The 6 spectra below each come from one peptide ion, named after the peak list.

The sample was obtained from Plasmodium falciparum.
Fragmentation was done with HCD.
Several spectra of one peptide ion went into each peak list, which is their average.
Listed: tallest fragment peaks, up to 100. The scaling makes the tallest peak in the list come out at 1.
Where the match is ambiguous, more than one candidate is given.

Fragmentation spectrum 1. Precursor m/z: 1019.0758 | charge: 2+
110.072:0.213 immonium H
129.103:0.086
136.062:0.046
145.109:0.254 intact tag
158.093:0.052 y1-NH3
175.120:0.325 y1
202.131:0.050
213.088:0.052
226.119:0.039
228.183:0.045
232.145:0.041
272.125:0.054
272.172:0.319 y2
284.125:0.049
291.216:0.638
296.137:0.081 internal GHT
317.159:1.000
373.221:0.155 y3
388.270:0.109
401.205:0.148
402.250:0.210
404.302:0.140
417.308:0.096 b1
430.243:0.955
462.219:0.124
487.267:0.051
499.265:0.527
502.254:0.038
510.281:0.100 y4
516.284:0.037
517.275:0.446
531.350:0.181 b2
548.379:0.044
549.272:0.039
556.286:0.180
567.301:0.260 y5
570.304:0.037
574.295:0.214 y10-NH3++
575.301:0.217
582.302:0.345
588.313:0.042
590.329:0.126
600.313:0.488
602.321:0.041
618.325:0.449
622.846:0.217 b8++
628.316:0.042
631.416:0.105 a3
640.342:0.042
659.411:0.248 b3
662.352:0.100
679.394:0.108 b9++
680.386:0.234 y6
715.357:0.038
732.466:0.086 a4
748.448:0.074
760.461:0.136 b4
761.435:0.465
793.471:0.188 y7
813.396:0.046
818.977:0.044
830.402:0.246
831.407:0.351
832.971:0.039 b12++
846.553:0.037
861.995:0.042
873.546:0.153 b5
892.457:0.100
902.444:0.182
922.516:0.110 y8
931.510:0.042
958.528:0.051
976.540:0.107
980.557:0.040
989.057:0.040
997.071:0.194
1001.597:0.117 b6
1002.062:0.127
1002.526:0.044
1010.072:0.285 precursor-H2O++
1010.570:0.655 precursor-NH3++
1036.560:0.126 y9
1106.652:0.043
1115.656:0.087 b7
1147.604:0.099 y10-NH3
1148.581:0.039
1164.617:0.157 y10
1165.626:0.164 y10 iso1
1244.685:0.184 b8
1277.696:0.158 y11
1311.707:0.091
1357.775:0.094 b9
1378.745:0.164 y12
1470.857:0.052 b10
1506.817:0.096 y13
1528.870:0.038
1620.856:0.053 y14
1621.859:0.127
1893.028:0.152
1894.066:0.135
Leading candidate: [+144.1021]-K[+144.1021]NQTLQNEILGHTPR (confidence 99%)
Mods: an iTRAQ 4-plex tag on the N-terminus and an iTRAQ 4-plex tag on K1; Bonds covered: 14 of 14

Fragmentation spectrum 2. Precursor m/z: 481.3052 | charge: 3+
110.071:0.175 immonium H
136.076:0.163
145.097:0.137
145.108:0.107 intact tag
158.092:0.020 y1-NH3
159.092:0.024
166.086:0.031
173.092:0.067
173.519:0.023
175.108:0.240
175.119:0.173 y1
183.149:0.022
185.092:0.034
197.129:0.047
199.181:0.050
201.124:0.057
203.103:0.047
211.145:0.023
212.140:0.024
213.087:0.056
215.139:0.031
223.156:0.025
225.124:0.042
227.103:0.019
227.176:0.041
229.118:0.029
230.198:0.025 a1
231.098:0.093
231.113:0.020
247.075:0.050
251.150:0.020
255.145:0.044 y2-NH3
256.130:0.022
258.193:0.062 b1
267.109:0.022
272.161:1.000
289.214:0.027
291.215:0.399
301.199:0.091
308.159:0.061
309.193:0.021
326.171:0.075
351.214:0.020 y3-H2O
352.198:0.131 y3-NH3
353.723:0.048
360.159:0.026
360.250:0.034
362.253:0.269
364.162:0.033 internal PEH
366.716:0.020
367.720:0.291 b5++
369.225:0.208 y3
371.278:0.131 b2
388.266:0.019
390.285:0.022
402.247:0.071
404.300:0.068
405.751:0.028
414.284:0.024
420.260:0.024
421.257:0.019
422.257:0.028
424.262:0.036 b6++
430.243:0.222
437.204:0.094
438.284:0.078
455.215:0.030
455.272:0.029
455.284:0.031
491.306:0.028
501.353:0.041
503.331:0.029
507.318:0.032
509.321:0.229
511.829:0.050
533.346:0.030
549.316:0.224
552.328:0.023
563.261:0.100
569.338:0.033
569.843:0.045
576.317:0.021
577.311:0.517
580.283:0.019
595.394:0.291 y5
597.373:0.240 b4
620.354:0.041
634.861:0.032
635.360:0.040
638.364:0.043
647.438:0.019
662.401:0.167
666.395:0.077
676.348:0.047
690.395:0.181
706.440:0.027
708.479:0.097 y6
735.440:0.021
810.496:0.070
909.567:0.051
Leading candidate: [+144.1021]-LLPEHIIIPPR (confidence 99%)
Mods: an iTRAQ 4-plex tag on the N-terminus; Bonds covered: 7 of 10

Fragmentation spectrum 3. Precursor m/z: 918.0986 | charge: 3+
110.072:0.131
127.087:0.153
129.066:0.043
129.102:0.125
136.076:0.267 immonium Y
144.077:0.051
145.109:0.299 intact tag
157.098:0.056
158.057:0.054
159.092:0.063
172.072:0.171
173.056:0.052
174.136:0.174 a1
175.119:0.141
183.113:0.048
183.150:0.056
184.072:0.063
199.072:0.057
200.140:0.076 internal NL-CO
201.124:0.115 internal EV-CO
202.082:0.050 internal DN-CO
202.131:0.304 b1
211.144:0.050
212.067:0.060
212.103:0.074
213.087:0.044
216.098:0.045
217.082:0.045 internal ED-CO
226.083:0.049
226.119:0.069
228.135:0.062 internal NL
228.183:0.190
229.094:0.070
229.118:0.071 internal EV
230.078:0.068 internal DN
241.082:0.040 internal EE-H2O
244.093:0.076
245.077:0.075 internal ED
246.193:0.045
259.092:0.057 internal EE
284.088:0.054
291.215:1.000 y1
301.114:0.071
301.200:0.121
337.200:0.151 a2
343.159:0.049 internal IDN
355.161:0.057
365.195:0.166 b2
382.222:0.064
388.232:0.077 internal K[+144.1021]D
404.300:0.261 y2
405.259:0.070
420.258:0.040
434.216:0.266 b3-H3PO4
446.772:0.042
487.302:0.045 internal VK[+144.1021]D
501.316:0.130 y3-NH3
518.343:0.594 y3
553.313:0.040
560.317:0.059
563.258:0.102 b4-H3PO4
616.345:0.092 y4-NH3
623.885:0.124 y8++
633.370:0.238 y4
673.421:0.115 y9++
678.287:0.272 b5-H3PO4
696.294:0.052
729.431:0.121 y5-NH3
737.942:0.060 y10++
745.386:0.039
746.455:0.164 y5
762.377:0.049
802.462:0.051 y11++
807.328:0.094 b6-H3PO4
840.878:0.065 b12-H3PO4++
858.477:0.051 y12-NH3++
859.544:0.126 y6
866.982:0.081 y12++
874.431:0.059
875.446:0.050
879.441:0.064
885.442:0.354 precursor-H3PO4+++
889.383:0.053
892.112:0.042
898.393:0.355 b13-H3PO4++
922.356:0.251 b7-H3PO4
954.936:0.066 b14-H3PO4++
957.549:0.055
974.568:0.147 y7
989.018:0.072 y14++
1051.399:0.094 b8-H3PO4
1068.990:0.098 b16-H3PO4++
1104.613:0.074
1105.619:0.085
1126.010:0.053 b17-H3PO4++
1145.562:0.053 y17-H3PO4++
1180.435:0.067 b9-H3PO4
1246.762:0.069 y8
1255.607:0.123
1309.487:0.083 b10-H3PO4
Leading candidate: [+144.1021]-GYS[+79.9663]EDEDEEEVK[+144.1021]DIIDNLK[+144.1021] (confidence 99%)
Mods: an iTRAQ 4-plex tag on the N-terminus, phosphorylation on S3, an iTRAQ 4-plex tag on K12 and an iTRAQ 4-plex tag on K19; Bonds covered: 15 of 18

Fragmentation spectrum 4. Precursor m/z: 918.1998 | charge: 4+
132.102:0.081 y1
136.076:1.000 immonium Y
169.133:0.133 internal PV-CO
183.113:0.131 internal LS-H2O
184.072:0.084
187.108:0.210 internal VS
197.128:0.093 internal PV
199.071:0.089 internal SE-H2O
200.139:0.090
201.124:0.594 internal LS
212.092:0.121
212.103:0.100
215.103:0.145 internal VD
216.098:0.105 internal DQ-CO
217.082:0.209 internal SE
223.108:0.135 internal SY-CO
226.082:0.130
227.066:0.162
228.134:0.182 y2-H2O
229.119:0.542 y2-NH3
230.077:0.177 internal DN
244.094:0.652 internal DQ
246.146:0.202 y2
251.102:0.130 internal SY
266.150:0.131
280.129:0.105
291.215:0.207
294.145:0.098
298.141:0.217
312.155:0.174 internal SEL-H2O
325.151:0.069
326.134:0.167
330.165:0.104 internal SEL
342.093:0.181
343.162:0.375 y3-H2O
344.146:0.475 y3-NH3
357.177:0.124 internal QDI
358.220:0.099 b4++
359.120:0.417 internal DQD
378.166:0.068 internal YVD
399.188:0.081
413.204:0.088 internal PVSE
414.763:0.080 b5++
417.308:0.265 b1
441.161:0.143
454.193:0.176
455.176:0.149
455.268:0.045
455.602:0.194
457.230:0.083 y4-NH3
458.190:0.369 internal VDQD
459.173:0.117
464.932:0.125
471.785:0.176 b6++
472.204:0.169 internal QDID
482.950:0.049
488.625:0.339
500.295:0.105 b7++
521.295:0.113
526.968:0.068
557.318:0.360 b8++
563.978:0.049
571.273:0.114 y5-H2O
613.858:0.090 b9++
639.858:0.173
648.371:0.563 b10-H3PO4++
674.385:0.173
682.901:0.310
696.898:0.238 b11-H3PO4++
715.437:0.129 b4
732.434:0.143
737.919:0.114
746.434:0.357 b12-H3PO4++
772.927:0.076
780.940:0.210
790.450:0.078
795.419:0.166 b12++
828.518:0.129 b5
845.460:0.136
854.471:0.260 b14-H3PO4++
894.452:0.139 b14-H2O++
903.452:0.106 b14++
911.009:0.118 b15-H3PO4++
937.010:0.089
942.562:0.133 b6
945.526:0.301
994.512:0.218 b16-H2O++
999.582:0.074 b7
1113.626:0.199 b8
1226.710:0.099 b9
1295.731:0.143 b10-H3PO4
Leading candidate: [+144.1021]-K[+144.1021]PSNINGNIS[+79.9663]PVSELSYVDQDVQDIDLDNL (confidence 90%)
Mods: an iTRAQ 4-plex tag on the N-terminus, an iTRAQ 4-plex tag on K1 and phosphorylation on S10; Bonds covered: 11 of 29

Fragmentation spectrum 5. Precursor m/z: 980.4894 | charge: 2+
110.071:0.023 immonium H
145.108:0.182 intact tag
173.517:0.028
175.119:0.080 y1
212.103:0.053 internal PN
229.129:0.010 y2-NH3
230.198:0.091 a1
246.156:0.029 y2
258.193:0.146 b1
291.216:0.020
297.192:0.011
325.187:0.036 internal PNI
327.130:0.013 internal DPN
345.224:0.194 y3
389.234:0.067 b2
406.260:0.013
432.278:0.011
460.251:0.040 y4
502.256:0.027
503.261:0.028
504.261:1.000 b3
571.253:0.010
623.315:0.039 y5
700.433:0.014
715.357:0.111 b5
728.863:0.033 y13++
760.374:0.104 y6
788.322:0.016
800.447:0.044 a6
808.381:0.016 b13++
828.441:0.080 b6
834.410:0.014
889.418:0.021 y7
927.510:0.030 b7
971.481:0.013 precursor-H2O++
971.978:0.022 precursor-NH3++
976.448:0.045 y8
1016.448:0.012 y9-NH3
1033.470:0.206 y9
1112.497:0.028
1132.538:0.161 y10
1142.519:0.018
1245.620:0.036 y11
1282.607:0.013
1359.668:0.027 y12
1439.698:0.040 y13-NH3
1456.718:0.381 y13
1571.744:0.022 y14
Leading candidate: [+144.1021]-IMDPNIVGSEHYDVAR (confidence 99%)
Mods: an iTRAQ 4-plex tag on the N-terminus; Bonds covered: 15 of 15

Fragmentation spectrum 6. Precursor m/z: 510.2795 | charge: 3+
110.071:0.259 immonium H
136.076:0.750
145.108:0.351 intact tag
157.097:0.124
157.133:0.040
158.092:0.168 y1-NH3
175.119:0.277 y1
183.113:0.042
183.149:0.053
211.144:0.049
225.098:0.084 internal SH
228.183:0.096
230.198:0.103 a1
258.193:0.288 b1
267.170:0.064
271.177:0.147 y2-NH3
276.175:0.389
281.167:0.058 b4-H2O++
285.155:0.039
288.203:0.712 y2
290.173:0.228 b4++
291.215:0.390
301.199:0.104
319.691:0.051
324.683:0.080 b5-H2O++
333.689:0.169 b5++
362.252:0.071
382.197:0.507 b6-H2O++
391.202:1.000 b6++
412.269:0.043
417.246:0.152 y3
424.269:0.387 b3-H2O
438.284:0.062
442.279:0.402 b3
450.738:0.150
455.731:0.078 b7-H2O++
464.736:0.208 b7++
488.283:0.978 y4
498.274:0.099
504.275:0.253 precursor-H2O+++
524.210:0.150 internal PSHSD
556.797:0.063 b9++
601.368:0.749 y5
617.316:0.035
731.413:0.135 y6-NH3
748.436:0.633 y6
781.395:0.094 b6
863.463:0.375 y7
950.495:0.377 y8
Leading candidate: [+144.1021]-LPSHSDFLAELR (confidence 99%)
Mods: an iTRAQ 4-plex tag on the N-terminus; Bonds covered: 10 of 11